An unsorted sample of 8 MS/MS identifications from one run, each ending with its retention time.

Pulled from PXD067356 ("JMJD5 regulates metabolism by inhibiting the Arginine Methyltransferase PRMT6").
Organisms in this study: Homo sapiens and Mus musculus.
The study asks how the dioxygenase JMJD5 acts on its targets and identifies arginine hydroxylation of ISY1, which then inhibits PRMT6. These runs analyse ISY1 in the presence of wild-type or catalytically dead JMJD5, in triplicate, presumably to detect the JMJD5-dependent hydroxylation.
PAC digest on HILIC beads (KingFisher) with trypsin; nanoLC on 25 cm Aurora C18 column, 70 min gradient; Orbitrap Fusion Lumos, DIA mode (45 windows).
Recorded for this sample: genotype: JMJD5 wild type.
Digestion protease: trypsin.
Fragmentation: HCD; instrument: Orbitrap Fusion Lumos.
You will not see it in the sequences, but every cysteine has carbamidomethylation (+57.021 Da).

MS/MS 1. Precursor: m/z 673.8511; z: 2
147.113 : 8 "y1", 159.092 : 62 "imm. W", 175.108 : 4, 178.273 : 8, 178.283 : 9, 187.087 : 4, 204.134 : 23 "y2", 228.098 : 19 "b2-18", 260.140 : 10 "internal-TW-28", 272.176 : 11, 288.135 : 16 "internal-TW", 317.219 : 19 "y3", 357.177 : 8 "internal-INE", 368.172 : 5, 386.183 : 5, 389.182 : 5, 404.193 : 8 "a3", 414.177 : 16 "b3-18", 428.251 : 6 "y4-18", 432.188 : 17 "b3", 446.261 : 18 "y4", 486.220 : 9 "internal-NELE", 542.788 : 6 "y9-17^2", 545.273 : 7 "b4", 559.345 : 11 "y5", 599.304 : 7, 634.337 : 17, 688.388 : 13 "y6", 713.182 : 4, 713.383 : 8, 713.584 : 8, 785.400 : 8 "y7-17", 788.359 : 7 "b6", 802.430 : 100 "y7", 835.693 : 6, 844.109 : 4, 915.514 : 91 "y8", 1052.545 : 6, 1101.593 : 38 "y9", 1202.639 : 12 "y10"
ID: [Carbamyl]-TTWINELELGK
P(correct): 90%
tR = 51.4 min

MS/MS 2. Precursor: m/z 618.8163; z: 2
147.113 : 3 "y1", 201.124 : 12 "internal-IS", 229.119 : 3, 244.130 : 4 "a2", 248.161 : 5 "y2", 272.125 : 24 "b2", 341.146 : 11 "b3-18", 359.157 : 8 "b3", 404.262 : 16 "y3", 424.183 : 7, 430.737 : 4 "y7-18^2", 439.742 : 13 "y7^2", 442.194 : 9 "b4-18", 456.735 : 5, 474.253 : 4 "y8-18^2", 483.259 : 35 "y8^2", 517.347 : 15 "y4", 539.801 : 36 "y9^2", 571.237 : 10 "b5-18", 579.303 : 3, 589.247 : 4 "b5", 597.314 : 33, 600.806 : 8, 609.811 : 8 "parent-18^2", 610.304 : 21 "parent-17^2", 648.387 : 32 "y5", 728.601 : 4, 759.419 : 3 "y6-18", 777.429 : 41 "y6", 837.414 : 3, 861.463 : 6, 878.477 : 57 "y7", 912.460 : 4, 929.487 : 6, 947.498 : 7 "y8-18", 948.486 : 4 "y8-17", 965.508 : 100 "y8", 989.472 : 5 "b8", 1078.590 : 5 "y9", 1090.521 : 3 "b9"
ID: [Carbamyl]-DISTEMIRTK
P(correct): 85%
tR = 31.5 min

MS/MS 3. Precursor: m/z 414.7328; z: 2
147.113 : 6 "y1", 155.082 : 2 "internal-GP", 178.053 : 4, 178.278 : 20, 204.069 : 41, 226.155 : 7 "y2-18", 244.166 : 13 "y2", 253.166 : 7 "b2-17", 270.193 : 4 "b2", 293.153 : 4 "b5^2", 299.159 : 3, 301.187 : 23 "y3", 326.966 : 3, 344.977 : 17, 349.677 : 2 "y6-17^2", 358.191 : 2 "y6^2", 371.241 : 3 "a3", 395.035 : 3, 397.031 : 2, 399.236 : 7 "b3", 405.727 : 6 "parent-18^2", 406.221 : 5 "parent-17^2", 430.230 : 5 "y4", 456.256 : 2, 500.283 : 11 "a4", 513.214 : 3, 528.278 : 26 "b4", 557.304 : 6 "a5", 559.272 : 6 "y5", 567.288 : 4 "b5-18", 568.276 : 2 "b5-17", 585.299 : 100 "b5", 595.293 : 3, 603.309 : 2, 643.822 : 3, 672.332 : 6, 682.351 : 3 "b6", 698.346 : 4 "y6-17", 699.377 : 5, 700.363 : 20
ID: LREEGPK
P(correct): 99%
tR = 15.1 min

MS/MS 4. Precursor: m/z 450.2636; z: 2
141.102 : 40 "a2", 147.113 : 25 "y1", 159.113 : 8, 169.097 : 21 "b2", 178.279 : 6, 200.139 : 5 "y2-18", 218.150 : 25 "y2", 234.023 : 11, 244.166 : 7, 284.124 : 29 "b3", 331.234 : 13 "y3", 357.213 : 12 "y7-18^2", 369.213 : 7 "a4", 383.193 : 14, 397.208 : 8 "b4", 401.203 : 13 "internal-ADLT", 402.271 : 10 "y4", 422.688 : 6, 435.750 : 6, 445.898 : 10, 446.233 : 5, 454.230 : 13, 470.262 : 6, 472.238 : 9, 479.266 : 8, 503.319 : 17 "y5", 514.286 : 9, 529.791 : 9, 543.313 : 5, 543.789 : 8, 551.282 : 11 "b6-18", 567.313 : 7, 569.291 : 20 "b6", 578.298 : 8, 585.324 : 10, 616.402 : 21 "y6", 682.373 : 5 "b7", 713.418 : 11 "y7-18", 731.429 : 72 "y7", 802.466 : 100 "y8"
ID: PADLTALAK
P(correct): 99%
tR = 29.8 min

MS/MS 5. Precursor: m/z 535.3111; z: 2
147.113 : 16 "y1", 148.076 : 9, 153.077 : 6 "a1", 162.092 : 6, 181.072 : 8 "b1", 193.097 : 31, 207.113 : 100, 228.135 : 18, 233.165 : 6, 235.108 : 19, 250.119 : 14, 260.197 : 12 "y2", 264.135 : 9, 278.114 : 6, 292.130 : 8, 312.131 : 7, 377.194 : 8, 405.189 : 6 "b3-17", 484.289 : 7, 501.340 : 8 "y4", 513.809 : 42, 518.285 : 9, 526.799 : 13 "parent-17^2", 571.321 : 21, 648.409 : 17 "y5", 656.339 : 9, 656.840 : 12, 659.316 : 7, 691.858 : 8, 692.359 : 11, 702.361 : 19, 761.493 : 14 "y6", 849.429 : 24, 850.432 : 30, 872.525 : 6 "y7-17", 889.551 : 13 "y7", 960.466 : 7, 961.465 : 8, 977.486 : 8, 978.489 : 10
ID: [Carbamyl]-HQLFLQLK
P(correct): 90%
tR = 38.9 min

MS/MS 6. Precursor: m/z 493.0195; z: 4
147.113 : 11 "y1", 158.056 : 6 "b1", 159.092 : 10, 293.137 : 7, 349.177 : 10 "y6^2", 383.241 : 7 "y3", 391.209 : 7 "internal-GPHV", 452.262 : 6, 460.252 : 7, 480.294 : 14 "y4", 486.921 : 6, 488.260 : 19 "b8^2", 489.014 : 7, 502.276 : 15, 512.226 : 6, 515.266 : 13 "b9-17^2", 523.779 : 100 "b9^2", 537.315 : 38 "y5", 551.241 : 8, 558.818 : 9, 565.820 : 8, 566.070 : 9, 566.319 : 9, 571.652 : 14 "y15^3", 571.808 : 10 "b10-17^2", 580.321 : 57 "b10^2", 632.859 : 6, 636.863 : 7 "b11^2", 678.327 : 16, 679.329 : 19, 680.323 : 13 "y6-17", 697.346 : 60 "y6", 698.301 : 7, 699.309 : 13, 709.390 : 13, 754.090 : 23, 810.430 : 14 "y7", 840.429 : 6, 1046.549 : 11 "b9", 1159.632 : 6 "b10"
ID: [Carbamyl]-NVHQRPTVALLCGPHVK
P(correct): 85%
tR = 30.7 min

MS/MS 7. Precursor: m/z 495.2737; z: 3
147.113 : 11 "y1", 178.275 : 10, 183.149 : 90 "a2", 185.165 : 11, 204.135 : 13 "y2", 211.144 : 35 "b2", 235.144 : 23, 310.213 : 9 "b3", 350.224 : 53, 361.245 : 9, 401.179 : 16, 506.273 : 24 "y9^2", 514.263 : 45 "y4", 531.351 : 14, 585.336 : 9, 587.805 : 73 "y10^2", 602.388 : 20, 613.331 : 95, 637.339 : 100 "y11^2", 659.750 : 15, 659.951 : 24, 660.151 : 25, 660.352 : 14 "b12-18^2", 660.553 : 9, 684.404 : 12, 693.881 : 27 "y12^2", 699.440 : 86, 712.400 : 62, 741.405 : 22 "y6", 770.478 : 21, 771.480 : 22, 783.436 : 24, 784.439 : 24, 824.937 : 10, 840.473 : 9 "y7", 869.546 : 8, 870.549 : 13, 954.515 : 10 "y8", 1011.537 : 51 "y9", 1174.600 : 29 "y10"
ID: PIVYGNVARYFGK
P(correct): 99%
tR = 37.4 min

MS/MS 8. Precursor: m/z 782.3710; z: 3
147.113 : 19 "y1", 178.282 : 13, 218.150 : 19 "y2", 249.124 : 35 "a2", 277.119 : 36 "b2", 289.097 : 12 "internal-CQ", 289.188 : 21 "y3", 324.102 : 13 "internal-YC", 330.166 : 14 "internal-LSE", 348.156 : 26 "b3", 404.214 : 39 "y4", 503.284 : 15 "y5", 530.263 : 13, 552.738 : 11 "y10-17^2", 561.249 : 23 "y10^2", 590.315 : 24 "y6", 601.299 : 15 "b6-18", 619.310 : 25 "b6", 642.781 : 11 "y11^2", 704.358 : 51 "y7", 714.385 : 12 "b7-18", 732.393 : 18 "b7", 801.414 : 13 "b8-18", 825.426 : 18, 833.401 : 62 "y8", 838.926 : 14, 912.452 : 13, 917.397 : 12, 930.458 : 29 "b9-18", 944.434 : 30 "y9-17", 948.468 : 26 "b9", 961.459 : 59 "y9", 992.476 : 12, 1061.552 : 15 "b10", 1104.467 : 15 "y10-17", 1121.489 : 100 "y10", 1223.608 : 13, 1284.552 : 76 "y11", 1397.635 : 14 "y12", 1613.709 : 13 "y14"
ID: FEAASLLSELYCQENSVDAAK
P(correct): 99%
tR = 51.2 min